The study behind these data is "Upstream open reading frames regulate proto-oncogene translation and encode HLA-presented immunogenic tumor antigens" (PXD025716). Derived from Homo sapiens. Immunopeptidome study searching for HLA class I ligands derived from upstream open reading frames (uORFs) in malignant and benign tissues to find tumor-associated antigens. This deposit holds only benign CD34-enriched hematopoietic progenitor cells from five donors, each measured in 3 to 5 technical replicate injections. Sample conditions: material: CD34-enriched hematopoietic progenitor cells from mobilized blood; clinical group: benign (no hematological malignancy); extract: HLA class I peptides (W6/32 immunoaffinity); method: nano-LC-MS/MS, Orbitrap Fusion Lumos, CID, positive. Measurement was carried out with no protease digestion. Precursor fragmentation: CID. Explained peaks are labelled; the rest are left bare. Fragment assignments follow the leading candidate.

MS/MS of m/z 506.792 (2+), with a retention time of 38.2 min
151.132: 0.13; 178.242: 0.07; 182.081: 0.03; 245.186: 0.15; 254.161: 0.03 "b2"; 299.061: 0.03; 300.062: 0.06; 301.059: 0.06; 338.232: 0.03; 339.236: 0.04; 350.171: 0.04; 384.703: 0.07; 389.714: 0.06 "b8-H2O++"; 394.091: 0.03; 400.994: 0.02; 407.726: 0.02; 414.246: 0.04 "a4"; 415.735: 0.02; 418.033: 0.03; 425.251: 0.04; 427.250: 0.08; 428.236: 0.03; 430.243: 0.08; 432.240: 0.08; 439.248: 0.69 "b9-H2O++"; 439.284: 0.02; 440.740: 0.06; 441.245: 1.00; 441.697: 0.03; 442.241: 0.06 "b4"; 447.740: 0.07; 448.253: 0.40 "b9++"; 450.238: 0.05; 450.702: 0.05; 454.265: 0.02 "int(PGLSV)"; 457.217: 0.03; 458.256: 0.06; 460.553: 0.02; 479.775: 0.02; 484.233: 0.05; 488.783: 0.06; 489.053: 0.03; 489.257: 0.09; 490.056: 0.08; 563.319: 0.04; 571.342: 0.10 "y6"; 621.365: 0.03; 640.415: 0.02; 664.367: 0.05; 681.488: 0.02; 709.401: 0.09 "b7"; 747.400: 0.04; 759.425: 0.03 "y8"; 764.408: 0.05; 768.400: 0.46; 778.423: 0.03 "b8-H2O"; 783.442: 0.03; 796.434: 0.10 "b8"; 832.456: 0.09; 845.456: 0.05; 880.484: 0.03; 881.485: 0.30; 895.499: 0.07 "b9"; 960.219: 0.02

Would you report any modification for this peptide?
None.

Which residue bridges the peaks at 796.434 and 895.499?
The two peaks differ by 99.065; this matches valine (V), residue mass 99.068.

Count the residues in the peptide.
A total of 10 residues.

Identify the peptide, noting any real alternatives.
RPSTPGLSVV
How sure: 95%